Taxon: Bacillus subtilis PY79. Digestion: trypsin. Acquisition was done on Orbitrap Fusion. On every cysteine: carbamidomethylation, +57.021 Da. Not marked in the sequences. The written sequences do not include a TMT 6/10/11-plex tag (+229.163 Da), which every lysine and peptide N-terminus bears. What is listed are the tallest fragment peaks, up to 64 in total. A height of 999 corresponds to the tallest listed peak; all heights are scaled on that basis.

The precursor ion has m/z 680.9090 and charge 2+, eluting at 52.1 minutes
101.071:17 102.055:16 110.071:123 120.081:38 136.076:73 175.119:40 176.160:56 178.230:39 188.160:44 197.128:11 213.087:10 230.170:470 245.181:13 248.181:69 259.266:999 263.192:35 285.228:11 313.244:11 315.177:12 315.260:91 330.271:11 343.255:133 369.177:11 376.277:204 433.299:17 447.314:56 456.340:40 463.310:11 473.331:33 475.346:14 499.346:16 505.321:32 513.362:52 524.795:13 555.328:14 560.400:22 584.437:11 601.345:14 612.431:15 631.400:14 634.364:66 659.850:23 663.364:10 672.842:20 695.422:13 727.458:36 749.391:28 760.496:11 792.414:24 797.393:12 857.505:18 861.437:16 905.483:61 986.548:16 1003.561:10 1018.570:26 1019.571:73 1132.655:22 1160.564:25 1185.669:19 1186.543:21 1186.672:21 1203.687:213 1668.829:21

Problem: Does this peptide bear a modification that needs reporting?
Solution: No, none.

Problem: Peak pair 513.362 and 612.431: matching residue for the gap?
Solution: For a gap of 99.069, the match is valine (V), with residue mass 99.068.

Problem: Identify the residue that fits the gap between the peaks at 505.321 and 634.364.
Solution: Gap: 129.043 | Match: glutamate (E) | Residue mass: 129.043

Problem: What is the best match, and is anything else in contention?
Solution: IIGVDEEK
Match probability: 99%

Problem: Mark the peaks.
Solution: 102.06 (E immonium) | 230.17 (intact tag) | 315.26 (a1+) | 343.26 (b1+) | 376.28 (y1+) | 456.34 (b2+) | 505.32 (y2+) | 513.36 (b3+) | 584.44 (a4+) | 612.43 (b4+) | 634.36 (y3+) | 727.46 (b5+) | 749.39 (y4+) | 905.48 (y6+) | 1018.57 (y7+)

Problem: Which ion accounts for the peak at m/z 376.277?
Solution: The identity of the m/z 376.277 peak is y1+: the last residue (K), charge 1+.

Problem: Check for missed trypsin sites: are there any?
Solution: No.

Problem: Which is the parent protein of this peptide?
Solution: HTH-type transcriptional regulator MntR (mntR, P54512), residues 86 to 93.

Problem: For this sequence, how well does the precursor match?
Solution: Error +1.4 ppm vs. calculated m/z 680.9080.